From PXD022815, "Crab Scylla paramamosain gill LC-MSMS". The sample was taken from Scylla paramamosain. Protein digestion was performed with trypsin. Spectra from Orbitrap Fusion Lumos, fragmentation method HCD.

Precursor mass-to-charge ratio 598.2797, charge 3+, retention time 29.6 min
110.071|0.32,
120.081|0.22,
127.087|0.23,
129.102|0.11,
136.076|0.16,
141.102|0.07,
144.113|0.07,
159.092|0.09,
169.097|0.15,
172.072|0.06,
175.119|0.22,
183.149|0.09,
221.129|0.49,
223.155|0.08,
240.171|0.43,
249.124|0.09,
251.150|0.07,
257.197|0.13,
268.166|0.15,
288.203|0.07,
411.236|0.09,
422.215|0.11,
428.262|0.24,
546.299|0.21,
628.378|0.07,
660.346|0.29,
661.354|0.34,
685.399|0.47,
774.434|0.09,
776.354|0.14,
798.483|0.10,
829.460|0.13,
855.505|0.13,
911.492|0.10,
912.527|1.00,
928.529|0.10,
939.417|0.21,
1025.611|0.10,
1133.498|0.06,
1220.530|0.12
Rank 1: TFNPLSGHYDDGGVSAR (90%)
Precursor error: -0.2 ppm | Bond coverage: 7 of 16 | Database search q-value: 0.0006 | Protein's organism: Scylla paramamosain | Observed mass: 1791.817 Da | Specificity: one end was not made by the enzyme | Order taken from the database: T1-F2, N3-L5, G7-H8, G12-A16
Fragment ions:
- a2, 221.129
- imm(H), 110.071
- y1, 175.119
- imm(F), 120.081
- y6, 546.299
- y9, 939.417
- imm(Y), 136.076
- y8, 776.354
- y12, 1220.530
- b2, 249.124
- y11, 1133.498